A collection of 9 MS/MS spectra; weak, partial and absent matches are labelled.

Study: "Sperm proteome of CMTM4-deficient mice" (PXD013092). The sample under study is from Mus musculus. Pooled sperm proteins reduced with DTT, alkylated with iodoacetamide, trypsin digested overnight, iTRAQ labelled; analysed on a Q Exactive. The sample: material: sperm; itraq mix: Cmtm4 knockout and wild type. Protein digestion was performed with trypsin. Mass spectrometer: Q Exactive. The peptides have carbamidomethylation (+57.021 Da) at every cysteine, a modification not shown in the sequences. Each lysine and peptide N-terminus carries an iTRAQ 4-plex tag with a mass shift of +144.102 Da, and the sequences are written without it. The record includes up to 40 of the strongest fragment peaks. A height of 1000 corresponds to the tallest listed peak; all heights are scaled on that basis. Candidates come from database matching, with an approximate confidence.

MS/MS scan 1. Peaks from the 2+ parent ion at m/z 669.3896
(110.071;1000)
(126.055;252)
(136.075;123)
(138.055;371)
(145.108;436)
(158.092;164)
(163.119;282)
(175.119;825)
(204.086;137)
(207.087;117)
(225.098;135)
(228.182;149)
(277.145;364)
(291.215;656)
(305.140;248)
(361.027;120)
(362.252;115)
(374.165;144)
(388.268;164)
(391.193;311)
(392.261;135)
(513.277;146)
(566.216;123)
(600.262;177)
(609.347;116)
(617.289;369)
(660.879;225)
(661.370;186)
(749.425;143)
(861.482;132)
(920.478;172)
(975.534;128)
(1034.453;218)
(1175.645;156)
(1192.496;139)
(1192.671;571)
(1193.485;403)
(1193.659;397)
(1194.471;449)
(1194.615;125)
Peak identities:
y1+: 291.22
y2+: 362.25
y5+: 661.37
y7+: 920.48
b5+: 861.48
b6+: 975.53
tag ion: 145.11
Candidate: KMQANNAK selected as M+1, fairly confident, 85%
Taxon: Mus musculus

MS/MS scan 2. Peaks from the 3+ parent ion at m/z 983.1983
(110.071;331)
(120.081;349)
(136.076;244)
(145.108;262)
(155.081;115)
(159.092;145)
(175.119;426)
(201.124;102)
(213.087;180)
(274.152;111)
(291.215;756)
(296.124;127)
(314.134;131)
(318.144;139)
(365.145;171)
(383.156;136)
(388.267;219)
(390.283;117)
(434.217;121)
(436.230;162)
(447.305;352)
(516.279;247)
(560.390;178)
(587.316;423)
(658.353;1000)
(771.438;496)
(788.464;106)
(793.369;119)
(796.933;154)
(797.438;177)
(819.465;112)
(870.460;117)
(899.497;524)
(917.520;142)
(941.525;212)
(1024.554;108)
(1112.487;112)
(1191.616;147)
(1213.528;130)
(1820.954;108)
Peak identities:
y1+: 291.22
y2+: 390.28
y3+: 447.31
y4+: 560.39
y7+: 917.52
b1+: 274.15
b3+: 516.28
b4+: 587.32
b5+: 658.35
b6+: 771.44
b7+: 899.50
internal SL: 201.12
internal PD: 213.09
internal PDT-H2O: 296.12
internal PDT: 314.13
tag ion: 145.11
Candidate: ELEAAIQPDTSLVSVMTVNNEIGVK selected as M+2, fairly confident, 90%
Taxon: Mus musculus

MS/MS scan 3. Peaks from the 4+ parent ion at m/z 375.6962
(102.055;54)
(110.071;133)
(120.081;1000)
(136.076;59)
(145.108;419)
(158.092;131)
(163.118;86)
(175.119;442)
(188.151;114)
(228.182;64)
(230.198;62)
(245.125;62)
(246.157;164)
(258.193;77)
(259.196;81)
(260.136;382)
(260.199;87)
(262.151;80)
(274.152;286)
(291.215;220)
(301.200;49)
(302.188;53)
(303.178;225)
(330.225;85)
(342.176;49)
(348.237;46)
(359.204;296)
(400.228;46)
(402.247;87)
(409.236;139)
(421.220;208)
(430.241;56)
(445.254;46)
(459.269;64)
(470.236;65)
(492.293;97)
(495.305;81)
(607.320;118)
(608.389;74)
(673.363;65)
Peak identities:
y1+: 175.12
y2+: 262.15
y3+: 359.20
y6++: 409.24
b1+: 274.15
b2+: 421.22
y1-NH3+: 158.09
y2-NH3+: 245.13
y3-NH3+: 342.18
y4-H2O+: 470.24
y6-H2O++: 400.23
a1+: 246.16
internal GK: 330.23
internal KE: 402.25
internal N[Deamidated]GK: 445.25
internal GKE: 459.27
E immonium: 102.06
F immonium: 120.08
tag ion: 145.11
Candidate: EFFN[Deamidated]GKEPSR, fairly confident, 85%
Error: -6.8 ppm | Taxon: Mus musculus

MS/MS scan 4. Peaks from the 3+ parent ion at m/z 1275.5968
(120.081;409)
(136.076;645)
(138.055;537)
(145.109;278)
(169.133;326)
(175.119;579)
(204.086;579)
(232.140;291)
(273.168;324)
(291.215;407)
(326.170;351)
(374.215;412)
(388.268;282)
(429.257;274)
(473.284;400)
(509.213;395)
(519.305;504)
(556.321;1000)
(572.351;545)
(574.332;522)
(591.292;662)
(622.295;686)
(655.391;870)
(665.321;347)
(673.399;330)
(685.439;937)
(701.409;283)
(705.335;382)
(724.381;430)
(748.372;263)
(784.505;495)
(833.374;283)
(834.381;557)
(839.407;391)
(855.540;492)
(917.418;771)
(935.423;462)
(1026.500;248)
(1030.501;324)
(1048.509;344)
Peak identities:
y1+: 175.12
y4+: 509.21
y5+: 622.30
y8+: 1026.50
b1+: 232.14
b4+: 591.29
b5+: 705.34
b6+: 834.38
b7+: 935.42
b8+: 1048.51
b7-H2O+: 917.42
b8-H2O+: 1030.50
internal PVE: 326.17
F immonium: 120.08
Y immonium: 136.08
tag ion: 145.11
Candidate: SMIDNETLPVEFLGGQPLCM[Oxidation]N[Deamidated]QYYQILSSCR, tentative, 40% / SMIDNETLPVEFLGGQPLCM[Oxidation]NQYYQILSSCR selected as M+1, doubtful, 20% / SMIDNETLPVEFLGGQPLCM[Oxidation]NQ[Deamidated]YYQILSSCR, doubtful, 10% / SMIDNETLPVEFLGGQ[Deamidated]PLCM[Oxidation]NQYYQILSSCR, doubtful, 10%
The extra dalton could be deamidation or an isotope peak.

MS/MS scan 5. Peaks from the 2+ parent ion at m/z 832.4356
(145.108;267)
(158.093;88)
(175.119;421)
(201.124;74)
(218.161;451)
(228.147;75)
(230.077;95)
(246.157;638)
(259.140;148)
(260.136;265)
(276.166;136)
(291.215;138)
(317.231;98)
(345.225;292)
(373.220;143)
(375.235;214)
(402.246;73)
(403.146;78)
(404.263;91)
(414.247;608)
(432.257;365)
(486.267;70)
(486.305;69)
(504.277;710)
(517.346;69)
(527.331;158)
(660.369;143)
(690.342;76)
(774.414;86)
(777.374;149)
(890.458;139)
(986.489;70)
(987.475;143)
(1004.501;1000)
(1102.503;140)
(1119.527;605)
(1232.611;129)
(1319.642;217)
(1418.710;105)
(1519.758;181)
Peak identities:
y1+: 175.12
y2+: 276.17
y3+: 375.24
y4+: 504.28
y6+: 690.34
y7+: 777.37
y8+: 890.46
y9+: 1004.50
y10+: 1119.53
y11+: 1232.61
y12+: 1319.64
y13+: 1418.71
b1+: 246.16
b2+: 345.23
b3+: 432.26
b5+: 660.37
b6+: 774.41
y1-NH3+: 158.09
y2-NH3+: 259.14
y4-H2O+: 486.27
y9-H2O+: 986.49
y9-NH3+: 987.48
y10-NH3+: 1102.50
b3-H2O+: 414.25
b4-H2O+: 527.33
a1+: 218.16
a2+: 317.23
a3+: 404.26
internal SL: 201.12
internal N[Deamidated]N: 230.08
internal SADE: 403.15
tag ion: 145.11
Candidate: TVSLN[Deamidated]NLSADEVTR, confident, 99%
Error: +1.2 ppm | Taxon: Mus musculus

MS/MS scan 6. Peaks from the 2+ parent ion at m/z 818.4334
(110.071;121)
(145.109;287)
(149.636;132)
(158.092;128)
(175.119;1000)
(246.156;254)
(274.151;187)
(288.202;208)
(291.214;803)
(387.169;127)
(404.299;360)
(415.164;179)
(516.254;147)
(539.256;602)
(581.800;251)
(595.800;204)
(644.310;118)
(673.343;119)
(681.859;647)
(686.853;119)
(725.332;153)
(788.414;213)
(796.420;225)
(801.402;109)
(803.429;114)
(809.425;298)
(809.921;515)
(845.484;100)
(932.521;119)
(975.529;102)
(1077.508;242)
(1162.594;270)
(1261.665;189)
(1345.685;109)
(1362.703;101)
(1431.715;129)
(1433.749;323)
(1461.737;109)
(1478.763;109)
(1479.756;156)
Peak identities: no ion series assigned
Candidate: no reliable match

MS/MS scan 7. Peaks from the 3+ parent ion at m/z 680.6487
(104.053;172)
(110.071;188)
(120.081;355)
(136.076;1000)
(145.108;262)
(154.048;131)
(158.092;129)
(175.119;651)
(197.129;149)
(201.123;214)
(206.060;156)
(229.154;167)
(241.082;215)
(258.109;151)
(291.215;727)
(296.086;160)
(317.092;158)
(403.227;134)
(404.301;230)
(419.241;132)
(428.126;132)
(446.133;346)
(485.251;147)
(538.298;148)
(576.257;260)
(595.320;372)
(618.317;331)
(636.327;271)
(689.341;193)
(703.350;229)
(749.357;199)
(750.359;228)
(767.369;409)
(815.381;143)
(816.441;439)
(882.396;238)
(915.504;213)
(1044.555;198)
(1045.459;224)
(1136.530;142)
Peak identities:
y1+: 175.12
y4+: 538.30
y5+: 595.32
y8+: 882.40
b4+: 636.33
b5+: 767.37
b7+: 1045.46
y1-NH3+: 158.09
b4-H2O+: 618.32
b5-H2O+: 749.36
internal IS: 201.12
M immonium: 104.05
F immonium: 120.08
Y immonium: 136.08
tag ion: 145.11
Candidate: WAFSMYDLDGN[Deamidated]GYISR, leaning, 80%

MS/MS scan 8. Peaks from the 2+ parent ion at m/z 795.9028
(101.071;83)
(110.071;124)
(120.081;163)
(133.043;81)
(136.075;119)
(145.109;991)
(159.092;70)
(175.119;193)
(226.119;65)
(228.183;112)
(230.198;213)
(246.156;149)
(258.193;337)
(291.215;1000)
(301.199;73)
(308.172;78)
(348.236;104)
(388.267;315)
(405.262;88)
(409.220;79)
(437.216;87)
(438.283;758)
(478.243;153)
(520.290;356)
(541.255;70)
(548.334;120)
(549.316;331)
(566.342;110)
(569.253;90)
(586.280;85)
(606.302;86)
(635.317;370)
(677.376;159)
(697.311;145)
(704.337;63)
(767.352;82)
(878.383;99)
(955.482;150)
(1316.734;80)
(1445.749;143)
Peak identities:
y1+: 291.22
y2+: 438.28
y3+: 566.34
y6+: 955.48
y6++: 478.24
b1+: 258.19
b2+: 405.26
b3+: 520.29
b4+: 635.32
y3-H2O+: 548.33
y3-NH3+: 549.32
y4-NH3+: 677.38
b6-H2O+: 878.38
a1+: 230.20
Q immonium: 101.07
F immonium: 120.08
C(cam) immonium: 133.04
tag ion: 145.11
Candidate: LFDDCTQQFK selected as M+1, confident, 99%
Taxon: Mus musculus

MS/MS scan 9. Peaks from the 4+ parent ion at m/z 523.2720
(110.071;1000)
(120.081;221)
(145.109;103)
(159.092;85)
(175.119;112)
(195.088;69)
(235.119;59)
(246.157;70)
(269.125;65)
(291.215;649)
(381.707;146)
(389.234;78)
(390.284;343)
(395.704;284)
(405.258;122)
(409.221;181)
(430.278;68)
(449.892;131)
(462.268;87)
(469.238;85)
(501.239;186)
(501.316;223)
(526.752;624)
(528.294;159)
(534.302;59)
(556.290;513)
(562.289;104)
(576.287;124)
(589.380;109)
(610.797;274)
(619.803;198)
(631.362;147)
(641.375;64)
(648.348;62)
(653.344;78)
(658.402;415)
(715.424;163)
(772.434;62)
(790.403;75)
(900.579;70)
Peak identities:
y1+: 291.22
y2+: 390.28
y4+: 589.38
y5+: 658.40
y6+: 715.42
b1+: 246.16
b2+: 409.22
b3+: 556.29
b4+: 653.34
b5+: 790.40
b5++: 395.70
b6++: 469.24
b7++: 526.75
b8++: 576.29
b9++: 619.80
b12+++: 501.24
y3-NH3+: 501.32
y5-NH3+: 641.38
b9-H2O++: 610.80
a3+: 528.29
internal HG: 195.09
internal PH: 235.12
internal S[Dehydrated]AQ: 269.13
H immonium: 110.07
F immonium: 120.08
tag ion: 145.11
Candidate: TYFPHFDVSHGS[Dehydrated]AQVK, fairly confident, 90%
Error: -1.7 ppm